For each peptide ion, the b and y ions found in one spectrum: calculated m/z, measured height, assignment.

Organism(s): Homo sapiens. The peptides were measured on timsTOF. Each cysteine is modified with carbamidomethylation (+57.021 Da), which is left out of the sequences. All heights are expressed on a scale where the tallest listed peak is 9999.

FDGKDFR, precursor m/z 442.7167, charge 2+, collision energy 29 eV
1) 322.187 7651 y2
2) 437.214 5576 y3
3) 448.219 4592 b4
4) 563.246 2822 b5
5) 565.309 1904 y4
6) 622.331 6562 y5
7) 737.358 9999 y6

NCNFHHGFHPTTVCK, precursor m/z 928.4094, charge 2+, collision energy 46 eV
1) 307.143 5180 y2
2) 389.124 5361 b3
3) 406.212 6547 y3
4) 507.260 3635 y4
5) 608.307 5000 y5
6) 673.251 5273 b5
7) 705.360 9999 y6
8) 810.310 5727 b6
9) 842.419 4272 y7
10) 1014.400 5092 b8
11) 1151.459 9091 b9
12) 1183.568 2273 y10
13) 1349.559 909 b11

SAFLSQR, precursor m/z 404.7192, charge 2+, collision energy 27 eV
1) 303.178 3523 y2
2) 306.145 7572 b3
3) 390.210 5380 y3
4) 503.294 9999 y4
5) 650.362 6000 y5
6) 721.399 1857 y6

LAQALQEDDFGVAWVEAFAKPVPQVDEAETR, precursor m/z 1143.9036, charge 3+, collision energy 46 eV
1) 313.187 1511 b3
2) 384.224 7323 b4
3) 497.308 8485 b5
4) 605.289 5815 y5
5) 625.367 8720 b6
6) 754.409 6044 b7
7) 829.431 9999 y15^2+
8) 943.486 4768 y17^2+
9) 984.463 4882 b9
10) 1072.045 4650 y19^2+
11) 1131.532 6396 b10
12) 1150.089 1279 y21^2+
13) 1240.617 8720 y11
14) 1242.134 5463 b23^2+
15) 1338.651 5580 y24^2+
16) 1403.172 7323 y25^2+
17) 1523.743 1047 y27^2+
18) 1559.262 7792 y28^2+

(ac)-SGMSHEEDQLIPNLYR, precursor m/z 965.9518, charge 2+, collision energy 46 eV
1) 338.182 2029 y2
2) 451.266 1992 y3
3) 565.309 2790 y4
4) 662.362 9999 y5
5) 775.446 2065 y6
6) 888.530 1992 y7
7) 1016.589 1631 y8
8) 1131.616 1992 y9
9) 1260.658 1268 y10
10) 1269.542 1775 b11

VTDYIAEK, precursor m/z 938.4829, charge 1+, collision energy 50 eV
1) 316.150 9999 b3
2) 347.193 5268 y3
3) 460.277 4946 y4
4) 479.214 7636 b4
5) 592.298 2688 b5
6) 663.335 4946 b6
7) 792.377 4838 b7

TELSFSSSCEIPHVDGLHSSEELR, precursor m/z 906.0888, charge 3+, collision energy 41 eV
1) 288.203 8730 y2
2) 344.182 9999 b3
3) 431.214 6357 b4
4) 578.282 5678 b5
5) 665.314 5849 b6
6) 689.839 7372 y12^2+
7) 720.352 5932 y6
8) 738.365 6611 y13^2+
9) 794.908 5507 y14^2+
10) 939.444 2712 y16^2+
11) 1026.476 7880 y18^2+
12) 1027.517 4238 y9
13) 1069.992 8476 y19^2+
14) 1128.451 2203 b10
15) 1143.526 3474 y20^2+
16) 1187.042 6357 y21^2+
17) 1241.535 2881 b11
18) 1243.584 5678 y22^2+

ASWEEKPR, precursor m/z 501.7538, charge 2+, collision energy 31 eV
1) 272.172 3750 y2
2) 400.267 5922 y3
3) 529.309 1974 y4
4) 658.352 9999 y5
5) 731.336 7040 b6
6) 844.431 4277 y6
7) 931.463 3354 y7

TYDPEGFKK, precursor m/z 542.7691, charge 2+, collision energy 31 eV
1) 265.118 4316 b2
2) 380.145 3452 b3
3) 477.198 3381 b4
4) 479.298 4316 y4
5) 608.340 5322 y5
6) 705.393 4316 y6
7) 810.330 3957 b7
8) 820.420 9999 y7
9) 938.425 3022 b8
10) 983.483 5683 y8

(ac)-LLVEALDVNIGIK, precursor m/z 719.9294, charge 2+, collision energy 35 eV
1) 269.186 9462 b2
2) 497.297 3845 b4
3) 544.345 5229 y5
4) 796.445 5922 b7
5) 895.513 2384 b8
6) 942.562 692 y9
7) 1071.604 9999 y10
8) 1122.641 6767 b10
9) 1170.673 3537 y11
10) 1179.662 5229 b11
11) 1283.757 2076 y12